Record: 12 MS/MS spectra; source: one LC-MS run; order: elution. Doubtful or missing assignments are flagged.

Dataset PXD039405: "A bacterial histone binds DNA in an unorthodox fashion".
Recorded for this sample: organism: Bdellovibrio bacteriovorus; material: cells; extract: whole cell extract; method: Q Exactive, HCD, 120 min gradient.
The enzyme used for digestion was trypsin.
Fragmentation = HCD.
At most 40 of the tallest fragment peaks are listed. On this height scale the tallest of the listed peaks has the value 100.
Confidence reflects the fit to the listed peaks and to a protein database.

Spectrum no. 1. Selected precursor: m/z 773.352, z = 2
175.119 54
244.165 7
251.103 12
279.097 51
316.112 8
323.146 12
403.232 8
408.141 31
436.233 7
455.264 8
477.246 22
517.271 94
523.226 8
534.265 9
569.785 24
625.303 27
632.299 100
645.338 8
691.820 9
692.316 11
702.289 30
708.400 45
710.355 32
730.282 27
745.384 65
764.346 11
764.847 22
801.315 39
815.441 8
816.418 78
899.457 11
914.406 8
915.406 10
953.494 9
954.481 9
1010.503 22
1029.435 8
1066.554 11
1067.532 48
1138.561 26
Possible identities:
- YDEAGGHAIN[Deamidated]NIDR: strong
Calculated monoisotopic mass: 1544.6855 Da | Species: Bdellovibrio bacteriovorus | Precursor neutral mass: 1544.689 Da | Stretches of unproven order: I12-D13
Annotated peaks: 632.30 is y5, 517.27 is y4, 816.42 is y7, 745.38 is y6, 175.12 is y1, 279.10 is b2, 1067.53 is y10, 801.32 is b8, 408.14 is b3, 702.29 is a7, 730.28 is b7, 625.30 is y12-H2O++, 1138.56 is y11, 569.79 is y11++, 477.25 is y8++, 1010.50 is y9, 764.85 is precursor-NH3++, 251.10 is a2, 323.15 is internal AGGH, 692.32 is y13++ isotope, 764.35 is precursor-H2O++, 534.27 is y10++, 953.49 is y8, 691.82 is y13++, 1029.44 is b10, 316.11 is internal DEA, 914.41 is b9, 403.23 is y3

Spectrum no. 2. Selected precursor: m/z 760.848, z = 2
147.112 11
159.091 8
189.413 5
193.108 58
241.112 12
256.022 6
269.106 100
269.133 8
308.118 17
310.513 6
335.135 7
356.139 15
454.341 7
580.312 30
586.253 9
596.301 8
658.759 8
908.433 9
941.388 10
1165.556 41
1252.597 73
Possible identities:
- HMSPEMEVYGNVK: strong
Calculated monoisotopic mass: 1519.6799 Da | Species: Bdellovibrio bacteriovorus | Precursor neutral mass: 1519.681 Da | Stretches of unproven order: H1-M2, P4-V8, Y9-V12
Annotated peaks: 269.11 is b2, 1252.60 is y11, 1165.56 is y10, 580.31 is y5, 356.14 is b3, 241.11 is a2, 147.11 is y1, 941.39 is b8, 586.25 is internal PEMEV, 335.14 is internal YGN

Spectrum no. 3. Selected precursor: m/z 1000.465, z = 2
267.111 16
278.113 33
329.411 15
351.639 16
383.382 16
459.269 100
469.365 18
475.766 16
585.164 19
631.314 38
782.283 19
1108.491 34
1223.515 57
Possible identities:
- YNLNGTLDNTFDGDGVQR at M+1: strong
Calculated monoisotopic mass: 1997.9079 Da | Species: Bdellovibrio bacteriovorus | Precursor neutral mass: 1998.915 Da (M+1 peak) | Stretches of unproven order: Y1-N2, L3-L7, N9-D12, G13-D14, G15-R18
Annotated peaks: 459.27 is y4, 1223.52 is y11, 631.31 is y6, 1108.49 is y10, 278.11 is b2

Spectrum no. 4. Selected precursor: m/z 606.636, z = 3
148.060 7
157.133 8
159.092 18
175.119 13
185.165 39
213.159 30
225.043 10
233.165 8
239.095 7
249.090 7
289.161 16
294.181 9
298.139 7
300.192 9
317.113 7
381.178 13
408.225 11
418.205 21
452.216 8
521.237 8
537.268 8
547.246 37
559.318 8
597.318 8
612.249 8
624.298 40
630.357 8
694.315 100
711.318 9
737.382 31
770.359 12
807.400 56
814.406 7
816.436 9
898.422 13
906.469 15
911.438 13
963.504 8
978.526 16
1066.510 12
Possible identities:
- VLSPGPEAC[Carbamidomethyl]VLFEENR at M+1: very strong
Calculated monoisotopic mass: 1815.8825 Da | Species: Bdellovibrio bacteriovorus | Precursor neutral mass: 1816.886 Da (M+1 peak) | Stretches of unproven order: V1-L2, P4-A8
Annotated peaks: 694.32 is y5, 807.40 is y6, 185.17 is a2, 547.25 is y4, 213.16 is b2, 418.21 is y3, 289.16 is y2, 906.47 is y7, 175.12 is y1, 381.18 is internal PGPE, 911.44 is b9, 1066.51 is y8, 300.19 is b3, 612.25 is internal PGPEAC[Carbamidomethyl], 452.22 is internal PGPEA, 298.14 is internal PEA

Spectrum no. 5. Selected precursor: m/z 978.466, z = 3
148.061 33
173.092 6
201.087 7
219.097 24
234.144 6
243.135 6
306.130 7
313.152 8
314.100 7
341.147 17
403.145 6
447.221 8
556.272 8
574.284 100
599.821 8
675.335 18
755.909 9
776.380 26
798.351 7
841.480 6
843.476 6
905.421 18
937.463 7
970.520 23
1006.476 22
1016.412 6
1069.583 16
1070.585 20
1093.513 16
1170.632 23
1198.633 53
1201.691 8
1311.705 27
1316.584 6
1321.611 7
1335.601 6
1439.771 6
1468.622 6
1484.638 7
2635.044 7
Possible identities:
- KLVAAGTAEEVEIQAELEQGQSTDESAE at M+1: moderate
- KLVAAGTAEEVEIQAELEQ[Deamidated]GQSTDESAE: very weak
- KLVAAGTAEEVEIQAELEQGQ[Deamidated]STDESAE: very weak
A deamidated peptide is hard to tell from a heavier isotope of the unmodified one.
Species: Bdellovibrio bacteriovorus | Precursor neutral mass: 2932.376 Da (M+1 peak)
Annotated peaks (top candidate): 1198.63 is b12, 148.06 is y1, 1311.71 is b13, 219.10 is y2, 1170.63 is a12, 970.52 is b10, 1070.59 is b11 isotope, 1069.58 is b11, 755.91 is b15++, 599.82 is b12++, 306.13 is y3, 201.09 is y2-H2O, 1439.77 is b14, 841.48 is b9, 403.15 is internal DESA

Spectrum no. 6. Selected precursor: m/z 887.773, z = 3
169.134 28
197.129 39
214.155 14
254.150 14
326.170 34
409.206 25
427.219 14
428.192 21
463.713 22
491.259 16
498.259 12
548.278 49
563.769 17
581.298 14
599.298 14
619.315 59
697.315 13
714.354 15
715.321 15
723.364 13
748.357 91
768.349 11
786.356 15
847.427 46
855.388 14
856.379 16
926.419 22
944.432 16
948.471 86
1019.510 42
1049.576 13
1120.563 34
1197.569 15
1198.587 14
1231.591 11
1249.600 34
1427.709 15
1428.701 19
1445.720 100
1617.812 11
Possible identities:
- QIDGDSVASAVTAPVETATVEAGTNTR at M+1: very strong
Calculated monoisotopic mass: 2659.2937 Da | Species: Bdellovibrio bacteriovorus | Precursor neutral mass: 2660.297 Da (M+1 peak) | Stretches of unproven order: Q1-V7, S9-A10, T12-A13, P14-V15, T24-R27
Annotated peaks: 1445.72 is y14, 748.36 is y7, 948.47 is y9, 619.32 is y6, 548.28 is y5, 847.43 is y8, 1019.51 is y10, 197.13 is internal PV, 326.17 is internal PVE, 1120.56 is y11, 1249.60 is y12, 169.13 is internal PV-CO, 926.42 is b10-H2O, 1428.70 is y14-NH3, 491.26 is y4, 944.43 is b10, 714.35 is y14-H2O++, 1197.57 is b13-H2O, 786.36 is b8, 1427.71 is y14-H2O, 715.32 is b7, 855.39 is b9-H2O, 214.16 is a2, 427.22 is internal PVET, 723.36 is y14++, 697.32 is b7-H2O, 498.26 is internal PVETA, 1617.81 is y16, 768.35 is b8-H2O, 1231.59 is y12-H2O

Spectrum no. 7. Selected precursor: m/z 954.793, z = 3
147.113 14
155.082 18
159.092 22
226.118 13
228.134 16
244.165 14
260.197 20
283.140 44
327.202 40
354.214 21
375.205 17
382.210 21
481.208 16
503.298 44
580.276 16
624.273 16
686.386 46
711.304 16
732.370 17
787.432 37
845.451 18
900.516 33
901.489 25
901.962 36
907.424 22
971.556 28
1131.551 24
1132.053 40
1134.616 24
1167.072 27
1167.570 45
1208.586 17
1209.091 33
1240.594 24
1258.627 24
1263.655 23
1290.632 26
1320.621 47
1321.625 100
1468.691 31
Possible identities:
- GPQVM[Oxidation]AGYWNRPDETAQVLNDGWLK at M+1: strong
Calculated monoisotopic mass: 2860.3603 Da | Species: Bdellovibrio bacteriovorus | Precursor neutral mass: 2861.357 Da (M+1 peak) | Stretches of unproven order: G1-P2, G7-V18, N20-D21, G22-W23
Annotated peaks: 1167.57 is y20++ isotope, 283.14 is b3, 503.30 is y4, 1132.05 is y19++ isotope, 327.20 is internal VLN, 1209.09 is y21-CH4SO++ isotope, 1167.07 is y20++, 1240.59 is y21++, 1131.55 is y19++, 159.09 is imm W, 354.21 is a4, 382.21 is b4, 260.20 is y2, 155.08 is b2, 845.45 is y7, 732.37 is y6, 1208.59 is y21-CH4SO++, 147.11 is y1

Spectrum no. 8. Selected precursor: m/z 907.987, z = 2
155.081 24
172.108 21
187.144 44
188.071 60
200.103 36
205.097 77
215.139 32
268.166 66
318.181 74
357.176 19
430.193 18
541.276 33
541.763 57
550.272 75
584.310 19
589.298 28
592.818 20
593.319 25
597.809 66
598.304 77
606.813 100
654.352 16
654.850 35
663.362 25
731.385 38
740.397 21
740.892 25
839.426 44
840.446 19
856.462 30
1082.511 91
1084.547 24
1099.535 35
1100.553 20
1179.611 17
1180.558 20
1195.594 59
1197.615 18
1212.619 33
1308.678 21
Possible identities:
- QATEQK[Carbamidomethyl]LGGELLATLW: moderate
Precursor neutral mass: 1813.959 Da
Annotated peaks: 606.81 is b11++, 1082.51 is b10-NH3, 598.30 is b11-NH3++, 205.10 is y1, 550.27 is b10++, 318.18 is y2, 597.81 is b11-H2O++, 1195.59 is b11-NH3, 541.76 is b10-NH3++, 187.14 is internal TL-CO, 839.43 is b7-NH3, 200.10 is b2, 1099.54 is b10, 1212.62 is b11, 215.14 is internal TL, 663.36 is b12++, 740.89 is b14-NH3++, 172.11 is a2, 740.40 is b14-H2O++, 1308.68 is b12-NH3, 357.18 is internal LGGE, 430.19 is b4, 654.35 is b12-H2O++

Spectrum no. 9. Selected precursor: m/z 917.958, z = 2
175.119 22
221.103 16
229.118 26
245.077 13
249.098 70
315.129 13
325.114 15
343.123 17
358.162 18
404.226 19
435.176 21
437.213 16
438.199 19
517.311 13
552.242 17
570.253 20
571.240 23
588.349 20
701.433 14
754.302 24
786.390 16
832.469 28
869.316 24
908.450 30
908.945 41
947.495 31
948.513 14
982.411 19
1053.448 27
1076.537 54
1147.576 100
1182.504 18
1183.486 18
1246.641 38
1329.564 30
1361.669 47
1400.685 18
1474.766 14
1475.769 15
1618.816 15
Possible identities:
- QSGSLDVAEDMLALASAR at M+1: very strong
Calculated monoisotopic mass: 1832.8938 Da | Species: Bdellovibrio bacteriovorus | Precursor neutral mass: 1833.901 Da (M+1 peak) | Stretches of unproven order: Q1-S2, G3-S4, A15-A17
Annotated peaks: 1147.58 is y11, 1076.54 is y10, 1361.67 is y13, 908.95 is precursor-NH3++, 1246.64 is y12, 947.50 is y9, 908.45 is precursor-H2O++, 832.47 is y8, 229.12 is internal LD, 571.24 is b6-NH3, 175.12 is y1, 588.35 is y6, 570.25 is b6-H2O, 404.23 is y4, 343.12 is b4-NH3, 1475.77 is y14 isotope, 1618.82 is y16, 701.43 is y7, 1474.77 is y14, 517.31 is y5, 245.08 is internal ED

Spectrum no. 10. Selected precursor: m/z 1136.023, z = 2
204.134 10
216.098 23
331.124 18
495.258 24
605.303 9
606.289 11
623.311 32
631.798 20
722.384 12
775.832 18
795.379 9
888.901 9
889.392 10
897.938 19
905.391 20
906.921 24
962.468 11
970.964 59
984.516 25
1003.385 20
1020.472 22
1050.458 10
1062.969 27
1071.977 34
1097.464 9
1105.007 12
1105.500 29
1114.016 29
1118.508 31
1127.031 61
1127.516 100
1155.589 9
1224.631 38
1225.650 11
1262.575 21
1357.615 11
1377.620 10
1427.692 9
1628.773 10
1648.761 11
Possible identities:
- NTDFFGLVDGLNFAVQYQGK with a calcium ion in place of two protons (+37.947 Da); the site is not settled: weak
Precursor neutral mass: 2270.031 Da
Annotated peaks: 1127.52 is precursor-NH3++, 1127.03 is precursor-H2O++, 970.96 is y17++, 1224.63 is y11, 623.31 is y5, 495.26 is y4, 216.10 is b2, 331.12 is b3, 722.38 is y6, 962.47 is y17-NH3++, 606.29 is y5-NH3, 1648.76 is b15, 204.13 is y2, 1377.62 is y12, 1628.77 is y15-H2O, 795.38 is b7, 888.90 is y16-NH3++

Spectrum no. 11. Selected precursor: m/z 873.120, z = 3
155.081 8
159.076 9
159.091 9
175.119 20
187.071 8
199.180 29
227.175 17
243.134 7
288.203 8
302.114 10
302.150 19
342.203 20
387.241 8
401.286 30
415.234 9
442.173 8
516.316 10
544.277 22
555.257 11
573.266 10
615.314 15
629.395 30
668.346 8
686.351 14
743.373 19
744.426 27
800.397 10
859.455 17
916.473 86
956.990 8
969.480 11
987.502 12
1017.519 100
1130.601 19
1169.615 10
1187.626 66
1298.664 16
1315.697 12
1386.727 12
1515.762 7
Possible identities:
- LIDWGTPGFLEAQGLTGDDLDLIR at M+2: very strong
Calculated monoisotopic mass: 2614.3279 Da | Species: Bdellovibrio bacteriovorus | Precursor neutral mass: 2616.338 Da (M+2 peak) | Stretches of unproven order: W4-T6, P7-F9
Annotated peaks: 1017.52 is y9, 916.47 is y8, 1187.63 is y11, 401.29 is y3, 629.40 is y5, 199.18 is a2, 744.43 is y6, 544.28 is internal PGFLE, 175.12 is y1, 342.20 is b3, 302.15 is internal PGF, 1130.60 is y10, 859.46 is y7, 227.18 is b2, 1298.66 is y12-NH3, 615.31 is internal PGFLEA, 686.35 is b6, 1386.73 is y13, 987.50 is b9, 1315.70 is y12, 969.48 is b9-H2O, 516.32 is y4, 302.11 is internal DW, 1169.62 is y11-H2O, 159.08 is internal GT, 415.23 is internal PGFL, 159.09 is imm W, 956.99 is y18-NH3++, 155.08 is internal PG, 288.20 is y2, 668.35 is b6-H2O, 1515.76 is y14, 243.13 is internal LE

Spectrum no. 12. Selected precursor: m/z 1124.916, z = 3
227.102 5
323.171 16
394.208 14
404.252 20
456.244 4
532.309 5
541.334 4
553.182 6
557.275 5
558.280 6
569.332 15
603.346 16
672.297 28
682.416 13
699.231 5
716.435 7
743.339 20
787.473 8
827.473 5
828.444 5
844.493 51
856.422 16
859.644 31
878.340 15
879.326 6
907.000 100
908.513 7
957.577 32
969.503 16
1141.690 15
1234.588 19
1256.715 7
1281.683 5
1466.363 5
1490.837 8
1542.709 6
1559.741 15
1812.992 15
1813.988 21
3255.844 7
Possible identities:
- AGVDLLLYC[Carbamidomethyl]NDPEVPPQAYDAILGALAQGSLK at M+1: strong
Calculated monoisotopic mass: 3370.7119 Da | Species: Bdellovibrio bacteriovorus | Precursor neutral mass: 3371.726 Da (M+1 peak) | Stretches of unproven order: A1-L5, Y8-D11, P12-V14, P15-Q17, A18-Y19, A21-I22, G29-K32
Annotated peaks: 907.00 is y18++, 844.49 is y9, 957.58 is y10, 672.30 is internal PPQAYD, 1813.99 is y18 isotope, 404.25 is y4, 1234.59 is b11, 323.17 is internal PPQ, 603.35 is y6, 1812.99 is y18, 1559.74 is b14, 569.33 is b6, 1141.69 is y12, 394.21 is internal PPQA, 682.42 is b7, 1490.84 is y15, 787.47 is y8, 1256.72 is y13, 716.44 is y7, 1542.71 is b14-NH3, 558.28 is internal PPQAY isotope, 557.28 is internal PPQAY, 827.47 is b8-H2O, 532.31 is y5, 227.10 is internal PE, 456.24 is b5, 541.33 is a6